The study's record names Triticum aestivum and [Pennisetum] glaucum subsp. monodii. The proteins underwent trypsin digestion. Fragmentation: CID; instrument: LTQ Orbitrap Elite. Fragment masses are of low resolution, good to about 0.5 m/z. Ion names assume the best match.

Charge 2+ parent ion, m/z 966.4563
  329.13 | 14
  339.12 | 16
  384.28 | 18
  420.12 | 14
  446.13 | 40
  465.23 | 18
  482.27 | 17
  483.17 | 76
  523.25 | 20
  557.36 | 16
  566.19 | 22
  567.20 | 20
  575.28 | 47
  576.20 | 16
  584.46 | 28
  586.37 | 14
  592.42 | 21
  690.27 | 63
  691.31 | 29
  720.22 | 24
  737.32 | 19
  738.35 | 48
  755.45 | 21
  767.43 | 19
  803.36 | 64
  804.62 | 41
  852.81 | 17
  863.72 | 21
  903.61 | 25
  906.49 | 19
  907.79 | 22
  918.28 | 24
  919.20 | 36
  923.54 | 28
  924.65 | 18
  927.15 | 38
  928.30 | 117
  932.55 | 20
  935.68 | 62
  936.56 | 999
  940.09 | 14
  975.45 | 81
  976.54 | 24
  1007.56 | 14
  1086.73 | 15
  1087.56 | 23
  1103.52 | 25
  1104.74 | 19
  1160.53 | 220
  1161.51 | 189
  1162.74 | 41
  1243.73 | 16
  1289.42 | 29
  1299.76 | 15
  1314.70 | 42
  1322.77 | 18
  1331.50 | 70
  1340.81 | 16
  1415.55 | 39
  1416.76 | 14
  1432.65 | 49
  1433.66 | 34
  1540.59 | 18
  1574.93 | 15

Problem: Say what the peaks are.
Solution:
446.13: y4
575.28: y5
690.27: y6
803.36: y7
918.28: y8
975.45: y9
1103.52: y10
1160.53: y11
1331.50: y12
1432.65: y13
1314.70: y12-NH3
1415.55: y13-NH3
483.17: b5-NH3
755.45: b7-NH3
576.20: y5 M+1
691.31: y6 M+1
976.54: y9 M+1
1161.51: y11 M+1
1433.66: y13 M+1

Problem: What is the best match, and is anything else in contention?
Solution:
- QTGNVTK(+43.01)GQGDIDESSPR (strong, 90%)

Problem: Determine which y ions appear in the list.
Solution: y4, y5, y6, y7, y8, y9, y10, y11, y12 and y13.

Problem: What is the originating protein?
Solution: F-box domain-containing protein (CFC21_067885, A0A9R1H968, Triticum aestivum), residues 656 to 673; the same sequence is also encoded elsewhere (other genes: 10).

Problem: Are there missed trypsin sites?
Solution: No missed cleavages.

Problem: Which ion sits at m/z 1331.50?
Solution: The signal at m/z 1331.50 corresponds to y12, namely the last 12 residues (KGQGDIDESSPR), charge 1+.